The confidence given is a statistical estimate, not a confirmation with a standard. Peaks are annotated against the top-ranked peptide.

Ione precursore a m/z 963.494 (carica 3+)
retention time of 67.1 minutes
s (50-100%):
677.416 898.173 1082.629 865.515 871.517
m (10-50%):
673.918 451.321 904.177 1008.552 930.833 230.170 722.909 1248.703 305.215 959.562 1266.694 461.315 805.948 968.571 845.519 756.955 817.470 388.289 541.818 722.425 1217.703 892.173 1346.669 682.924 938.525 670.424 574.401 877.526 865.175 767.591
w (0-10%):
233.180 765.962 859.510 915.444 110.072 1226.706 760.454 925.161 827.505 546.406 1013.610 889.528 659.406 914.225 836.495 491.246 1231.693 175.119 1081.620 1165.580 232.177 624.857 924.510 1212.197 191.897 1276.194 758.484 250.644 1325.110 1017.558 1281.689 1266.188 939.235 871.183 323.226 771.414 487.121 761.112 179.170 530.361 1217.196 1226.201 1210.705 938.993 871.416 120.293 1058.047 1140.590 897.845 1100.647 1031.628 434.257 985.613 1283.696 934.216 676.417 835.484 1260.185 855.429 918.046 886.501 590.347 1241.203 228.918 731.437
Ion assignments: y1 +K(+304.21) at 451.32, y3 +PE at 677.42, y5 +GT(+79.97) at 915.44, y7^2+ +PK(+304.21) at 722.91, b1 +(+304.21)-R at 461.32, b2 +L at 574.40, b4 +PS at 758.48, b5 +S at 845.52, b7 +PA at 1013.61, y3-H2O at 659.41, y4-H3PO4 at 760.45, y5-H3PO4 at 817.47, y7-H3PO4^2+ at 673.92, y9-H3PO4^2+ at 805.95, y16-H3PO4^2+ at 1165.58, b5-H2O at 827.51, b8-H3PO4 at 1082.63, b8-H3PO4^2+ at 541.82, b9-H3PO4^2+ at 590.35, b10-H3PO4 at 1346.67, b12-H3PO4^2+ at 938.53, a2 at 546.41, a7 at 985.61, p-H3PO4^3+ at 930.83, cleaved tag at 305.22
Putative peptide: (+304.21)-RLPSSPAS(+79.97)PS(+79.97)PK(+304.21)GT(+79.97)PEK(+304.21)
Chance of being right: 99%
Other possibilities: none
Chemical formula: C99[13C]21H204N25[15N]6O43P3
Calculated monoisotopic mass: 2887.4469 Da
Bonds covered: 9 of 16
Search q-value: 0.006
Protein: Band 4.1-like protein 1 (Epb41l1, Q9Z2H5)
Position in protein: 537-553
Neutral mass: 2887.460 Da

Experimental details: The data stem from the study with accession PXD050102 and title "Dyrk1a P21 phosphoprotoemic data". The biological source of the sample is Mus musculus. Conditions of this sample: material: whole brain; time: postnatal day 21; extract: phosphopeptide immunoaffinity enrichment. Digestion: trypsin. Peptides were fragmented with HCD and the spectra were recorded on Orbitrap Fusion.